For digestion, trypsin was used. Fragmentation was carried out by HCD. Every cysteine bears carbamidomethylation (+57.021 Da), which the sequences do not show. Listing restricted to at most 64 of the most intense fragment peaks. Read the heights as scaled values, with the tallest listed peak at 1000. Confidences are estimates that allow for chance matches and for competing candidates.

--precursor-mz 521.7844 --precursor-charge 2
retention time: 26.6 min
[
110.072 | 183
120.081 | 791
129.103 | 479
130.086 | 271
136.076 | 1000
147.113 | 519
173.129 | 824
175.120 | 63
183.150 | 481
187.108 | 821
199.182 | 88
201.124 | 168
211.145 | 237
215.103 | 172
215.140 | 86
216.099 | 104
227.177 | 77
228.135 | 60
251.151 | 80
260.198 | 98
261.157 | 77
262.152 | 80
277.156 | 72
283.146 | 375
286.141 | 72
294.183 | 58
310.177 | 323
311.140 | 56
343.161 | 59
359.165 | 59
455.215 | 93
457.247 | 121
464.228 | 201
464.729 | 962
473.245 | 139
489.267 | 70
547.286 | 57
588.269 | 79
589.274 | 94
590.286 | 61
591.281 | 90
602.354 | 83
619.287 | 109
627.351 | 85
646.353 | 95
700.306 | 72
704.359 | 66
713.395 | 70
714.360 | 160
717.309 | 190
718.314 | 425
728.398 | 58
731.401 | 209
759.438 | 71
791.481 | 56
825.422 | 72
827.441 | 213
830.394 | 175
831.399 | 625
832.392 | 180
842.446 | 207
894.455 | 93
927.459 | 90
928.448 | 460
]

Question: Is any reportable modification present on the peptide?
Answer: No, none to report.

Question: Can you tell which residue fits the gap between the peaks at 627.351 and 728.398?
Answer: Gap 101.047: threonine (T), residue mass 101.048.

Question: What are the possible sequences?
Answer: SLNTAVFYK
Probability correct: 99%

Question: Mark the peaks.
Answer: 120.081 [immonium F] | 129.103 [y1-H2O] | 130.086 [y1-NH3] | 136.076 [immonium Y] | 147.113 [y1] | 173.129 [a2] | 201.124 [b2] | 310.177 [y2] | 457.247 [y3] | 627.351 [y5] | 728.398 [y6] | 825.422 [y7-NH3] | 842.446 [y7]

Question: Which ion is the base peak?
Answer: Ion: immonium Y. m/z: 136.076. Corresponds to the immonium ion of tyrosine.